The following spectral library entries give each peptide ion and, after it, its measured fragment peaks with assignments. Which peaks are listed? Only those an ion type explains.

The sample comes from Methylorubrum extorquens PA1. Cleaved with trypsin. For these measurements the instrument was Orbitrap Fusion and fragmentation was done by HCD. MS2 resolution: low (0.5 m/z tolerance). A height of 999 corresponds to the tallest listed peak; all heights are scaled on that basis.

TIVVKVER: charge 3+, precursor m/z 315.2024
630.43 | 236 [y5]
532.31 | 284 [y4 M+1]
531.34 | 708 [y4]
404.15 | 129 [y3 M+1]
403.18 | 395 [y3]
365.22 | 51 [y6(2+)]
304.09 | 94 [y2]
266.24 | 176 [y4(2+)]
215.19 | 55 [b2]
187.12 | 999 [a2]
175.14 | 298 [y1]
Confidence in the match: 99%

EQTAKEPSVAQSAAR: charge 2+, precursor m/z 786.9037
1315.78 | 60 [y13]
1144.77 | 139 [y11 M+1]
1143.72 | 191 [y11]
1016.61 | 61 [y10 M+1]
1015.61 | 417 [y10]
887.53 | 255 [y9 M+1]
886.55 | 997 [y9]
778.16 | 999 [precursor-H2O(2+)]
722.45 | 116 [y14(2+)]
688.29 | 61 [b6 M+1]
687.35 | 342 [b6]
669.51 | 225 [b6-H2O]
658.48 | 204 [y13(2+)]
603.47 | 67 [y6]
572.61 | 56 [y11(2+)]
558.23 | 53 [b5]
540.38 | 65 [b5-H2O]
430.39 | 87 [b4]
412.22 | 172 [b4-H2O]
341.09 | 161 [b3-H2O]
240.04 | 94 [b2-H2O]
Confidence in the match: 99%